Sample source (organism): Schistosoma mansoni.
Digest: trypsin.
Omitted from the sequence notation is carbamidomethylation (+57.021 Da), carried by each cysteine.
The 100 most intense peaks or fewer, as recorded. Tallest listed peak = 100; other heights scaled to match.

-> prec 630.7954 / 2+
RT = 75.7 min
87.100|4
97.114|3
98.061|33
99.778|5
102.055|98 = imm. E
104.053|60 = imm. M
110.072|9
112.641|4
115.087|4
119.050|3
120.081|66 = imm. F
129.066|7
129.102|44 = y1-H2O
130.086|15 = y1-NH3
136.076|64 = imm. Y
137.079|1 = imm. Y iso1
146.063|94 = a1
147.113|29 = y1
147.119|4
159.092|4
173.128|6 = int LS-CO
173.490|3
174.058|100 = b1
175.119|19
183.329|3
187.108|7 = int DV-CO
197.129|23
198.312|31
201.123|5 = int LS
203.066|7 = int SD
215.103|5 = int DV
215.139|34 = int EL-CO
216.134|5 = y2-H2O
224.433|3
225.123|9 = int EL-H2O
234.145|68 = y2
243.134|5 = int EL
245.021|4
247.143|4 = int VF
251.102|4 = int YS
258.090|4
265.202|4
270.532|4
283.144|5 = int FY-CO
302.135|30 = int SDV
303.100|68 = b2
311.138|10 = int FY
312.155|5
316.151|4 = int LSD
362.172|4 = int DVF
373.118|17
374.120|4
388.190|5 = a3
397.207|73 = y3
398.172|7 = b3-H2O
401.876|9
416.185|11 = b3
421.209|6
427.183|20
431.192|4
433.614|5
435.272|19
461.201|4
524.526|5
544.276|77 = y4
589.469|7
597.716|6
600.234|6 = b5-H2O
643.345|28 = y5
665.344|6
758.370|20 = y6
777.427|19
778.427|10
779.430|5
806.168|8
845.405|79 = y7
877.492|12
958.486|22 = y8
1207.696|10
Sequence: (+42.01)-MELSDVFYSK
Probability correct: 99%
Runners-up: none
Chemical formula: C57H85N11O19S | Monoisotopic mass: 1259.5744 Da | Error: +1.5 ppm | Cleavages seen: 9 of 9 | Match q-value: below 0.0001 | Protein: Dynactin subunit 5 (G4V9T4) | Observed mass: 1259.576 Da | Residues whose order the peaks leave open: none